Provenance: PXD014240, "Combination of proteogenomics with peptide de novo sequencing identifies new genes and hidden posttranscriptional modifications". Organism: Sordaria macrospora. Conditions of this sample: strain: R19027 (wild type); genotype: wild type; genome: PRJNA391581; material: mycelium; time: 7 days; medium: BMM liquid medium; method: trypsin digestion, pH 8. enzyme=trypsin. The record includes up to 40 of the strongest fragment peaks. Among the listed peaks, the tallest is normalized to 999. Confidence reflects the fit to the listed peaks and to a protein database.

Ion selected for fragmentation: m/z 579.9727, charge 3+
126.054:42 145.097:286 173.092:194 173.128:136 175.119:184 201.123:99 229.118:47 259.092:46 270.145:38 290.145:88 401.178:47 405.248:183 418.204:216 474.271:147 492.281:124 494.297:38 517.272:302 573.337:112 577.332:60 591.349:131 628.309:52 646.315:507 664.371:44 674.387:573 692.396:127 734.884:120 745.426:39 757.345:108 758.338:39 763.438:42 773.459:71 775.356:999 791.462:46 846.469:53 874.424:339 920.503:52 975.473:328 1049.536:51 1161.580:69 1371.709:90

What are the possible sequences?
TAPPPLSVTVEEVQDR - 99%

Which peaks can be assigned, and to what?
y1 (175.119); y2 (290.145); y3 (418.204); y4 (517.272); y5 (646.315); y6 (775.356); y7 (874.424); y8 (975.473); y10 (1161.580); y12 (1371.709); y13^2 (734.884); b2 (173.092); b3 (270.145); b6 (577.332); b7 (664.371); b8 (763.438); y3-NH3 (401.178); y5-H2O (628.309); y6-H2O (757.345); b8-H2O (745.426); b9-H2O (846.469); a2 (145.097); LS-CO internal (173.128); LS internal (201.123); VE internal (229.118); EE internal (259.092); PPPL internal (405.248); PPPLS internal (492.281); PPLSV internal (494.297); PPPLSV internal (591.349)

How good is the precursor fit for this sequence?
Calculated m/z 579.9721 implies an error of +1.0 ppm.

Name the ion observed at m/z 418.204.
What appears at m/z 418.204 is y3, namely the last 3 residues (QDR), charge 1+.

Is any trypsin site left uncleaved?
Count: 0.